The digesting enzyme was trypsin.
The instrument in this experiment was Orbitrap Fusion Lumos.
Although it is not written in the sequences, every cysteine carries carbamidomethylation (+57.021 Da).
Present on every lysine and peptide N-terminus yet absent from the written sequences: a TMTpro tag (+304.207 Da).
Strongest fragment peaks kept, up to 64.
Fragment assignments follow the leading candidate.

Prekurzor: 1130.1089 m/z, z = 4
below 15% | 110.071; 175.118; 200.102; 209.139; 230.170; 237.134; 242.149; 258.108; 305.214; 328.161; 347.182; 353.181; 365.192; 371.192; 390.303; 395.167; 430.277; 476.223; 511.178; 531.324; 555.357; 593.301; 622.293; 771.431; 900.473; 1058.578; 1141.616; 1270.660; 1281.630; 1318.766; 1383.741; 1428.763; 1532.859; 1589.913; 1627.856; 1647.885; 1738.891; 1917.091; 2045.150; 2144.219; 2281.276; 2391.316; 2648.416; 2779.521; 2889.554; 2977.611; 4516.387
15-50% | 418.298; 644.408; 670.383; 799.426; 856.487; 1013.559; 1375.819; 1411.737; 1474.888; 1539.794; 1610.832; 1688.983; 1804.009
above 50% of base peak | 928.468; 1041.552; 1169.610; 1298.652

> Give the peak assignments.
110.071 (imm(H)) | 175.118 (y1) | 200.102 (internal QA) | 209.139 (internal HV-CO) | 237.134 (internal HV) | 242.149 (internal IQ) | 258.108 (internal QE) | 305.214 (whole tag) | 328.161 (internal QAQ) | 353.181 (internal EIQ-H2O) | 365.192 (internal QHV) | 371.192 (internal EIQ) | 390.303 (a1) | 395.167 (internal EQH) | 418.298 (b1) | 430.277 (y4) | 511.178 (internal HDEE) | 531.324 (y5) | 555.357 (b2) | 644.408 (y6) | 670.383 (b3) | 771.431 (a4) | 799.426 (b4) | 856.487 (y8) | 900.473 (a5) | 928.468 (b5) | 1013.559 (a6) | 1041.552 (b6) | 1141.616 (a7) | 1169.610 (b7) | 1270.660 (a8) | 1281.630 (b8-NH3) | 1298.652 (b8) | 1375.819 (y10) | 1383.741 (a9) | 1411.737 (b9) | 1474.888 (y11) | 1539.794 (b10) | 1589.913 (y12) | 1610.832 (b11) | 1688.983 (y13) | 1738.891 (b12) | 1804.009 (y14) | 1917.091 (y15) | 2045.150 (y16) | 2144.219 (y17) | 2281.276 (y18) | 2391.316 (y19-H2O) | 2648.416 (y21-H2O) | 2779.521 (y22) | 2889.554 (y23-H2O)

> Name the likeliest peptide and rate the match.
1) LHDEEIQELQAQIQEQHVQIDVDVSKPDLTAALR (99%)

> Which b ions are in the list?
b1, b2, b3, b4, b5, b6, b7, b8, b9, b10, b11 and b12.